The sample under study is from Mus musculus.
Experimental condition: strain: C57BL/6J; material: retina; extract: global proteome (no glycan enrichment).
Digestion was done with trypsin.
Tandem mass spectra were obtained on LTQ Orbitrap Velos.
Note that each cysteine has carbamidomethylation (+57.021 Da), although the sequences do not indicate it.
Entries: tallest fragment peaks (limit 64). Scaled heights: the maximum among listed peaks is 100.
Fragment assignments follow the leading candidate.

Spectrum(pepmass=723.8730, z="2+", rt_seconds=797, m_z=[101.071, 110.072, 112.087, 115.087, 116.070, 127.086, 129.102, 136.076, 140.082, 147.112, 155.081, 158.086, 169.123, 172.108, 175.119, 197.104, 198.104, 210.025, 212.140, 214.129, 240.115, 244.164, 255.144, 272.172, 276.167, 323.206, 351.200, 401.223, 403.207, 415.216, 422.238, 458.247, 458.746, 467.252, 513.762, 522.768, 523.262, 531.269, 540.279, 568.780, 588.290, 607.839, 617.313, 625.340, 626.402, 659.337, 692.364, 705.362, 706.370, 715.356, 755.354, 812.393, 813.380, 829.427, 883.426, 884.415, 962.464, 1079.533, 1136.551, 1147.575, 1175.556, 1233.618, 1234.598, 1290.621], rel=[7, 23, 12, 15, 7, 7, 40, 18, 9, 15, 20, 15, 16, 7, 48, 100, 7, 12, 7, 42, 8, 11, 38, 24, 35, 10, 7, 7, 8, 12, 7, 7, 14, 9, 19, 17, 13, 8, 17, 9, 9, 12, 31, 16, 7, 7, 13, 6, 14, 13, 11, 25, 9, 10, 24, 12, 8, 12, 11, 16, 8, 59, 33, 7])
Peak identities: 175.119: y1, 272.172: y2, 403.207: y3, 531.269: y4, 755.354: y6, 812.393: y7, 883.426: y8, 1079.533: y10, 540.279: y10^2, 1136.551: y11, 568.780: y11^2, 1233.618: y12, 617.313: y12^2, 214.129: b2, 829.427: b9, 458.746: b10^2, 522.768: b11^2, 1175.556: b12, 588.290: b12^2, 255.144: y2-NH3, 197.104: b2-NH3, 513.762: b11-H2O^2, 1147.575: a12, 715.356: parent-NH3^2, 127.086: int(PG-CO), 155.081: int(PG), 351.200: int(PGPV), 422.238: int(PGPVA), 101.071: imm Q, 110.072: imm H, 112.087: imm R-NH3
Proposed peptide: GRPGPVAGHSQMPR
ID confidence: high, 99%
Other possibilities: none found
Modifications: none; Bond coverage: 11 of 13; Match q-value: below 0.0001; Protein match: Protein transport protein Sec31A (Sec31a, Q3UPL0); Position in protein: 811-824; Protein's organism: Mus musculus; Neutral mass: 1445.731 Da; Residues the ladder does not order: G1-R2, P5-V6